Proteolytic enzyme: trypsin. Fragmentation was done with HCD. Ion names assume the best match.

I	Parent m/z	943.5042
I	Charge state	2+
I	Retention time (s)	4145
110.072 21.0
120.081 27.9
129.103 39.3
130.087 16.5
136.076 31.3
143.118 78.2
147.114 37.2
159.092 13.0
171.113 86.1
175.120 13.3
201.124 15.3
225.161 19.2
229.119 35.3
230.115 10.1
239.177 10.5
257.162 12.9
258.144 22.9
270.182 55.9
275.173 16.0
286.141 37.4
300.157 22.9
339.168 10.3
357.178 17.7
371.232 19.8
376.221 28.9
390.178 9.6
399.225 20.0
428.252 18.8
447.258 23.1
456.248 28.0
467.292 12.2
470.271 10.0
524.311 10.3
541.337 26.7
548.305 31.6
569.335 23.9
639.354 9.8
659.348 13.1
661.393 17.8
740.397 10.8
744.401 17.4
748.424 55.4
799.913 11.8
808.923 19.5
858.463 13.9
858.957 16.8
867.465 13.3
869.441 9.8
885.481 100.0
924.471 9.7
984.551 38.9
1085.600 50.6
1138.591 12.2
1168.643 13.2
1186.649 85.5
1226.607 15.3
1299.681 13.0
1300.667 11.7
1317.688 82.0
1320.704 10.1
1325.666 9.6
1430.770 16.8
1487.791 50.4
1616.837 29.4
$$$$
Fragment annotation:
* 147.11 = y1 +K
* 275.17 = y2 +Q
* 376.22 = y3 +T
* 447.26 = y4 +A
* 548.31 = y5 +T
* 661.39 = y6 +L
* 748.42 = y7 +S
* 885.48 = y8 +H
* 984.55 = y9 +V
* 1085.60 = y10 +T
* 1186.65 = y11 +T
* 1317.69 = y12 +M
* 659.35 = y12^2
* 1430.77 = y13 +L
* 1487.79 = y14 +G
* 744.40 = y14^2
* 1616.84 = y15 +E
* 808.92 = y15^2
* 858.46 = y16^2 +V
* 171.11 = b2 +GI
* 270.18 = b3 +V
* 399.23 = b4 +E
* 456.25 = b5 +G
* 569.34 = b6 +L
* 1138.59 = b11
* 129.10 = y1-H2O
* 130.09 = y1-NH3
* 257.16 = y2-H2O
* 258.14 = y2-NH3
* 867.47 = y8-H2O
* 1168.64 = y11-H2O
* 1299.68 = y12-H2O
* 1300.67 = y12-NH3
* 799.91 = y15-H2O^2
* 1320.70 = b13-H2O
* 143.12 = a2
* 371.23 = a4
* 428.25 = a5
* 541.34 = a6
* 201.12 = int TV
* 229.12 = int VE
* 230.12 = int TQ
* 286.14 = int VEG
* 300.16 = int EGL
* 110.07 = immonium H
* 858.96 = y16^2 isotope
Possible sequences: {"GIVEGLMTTVHSLTATQK": "50%", "GIVEGLMTTVHSITATQK": "50%"}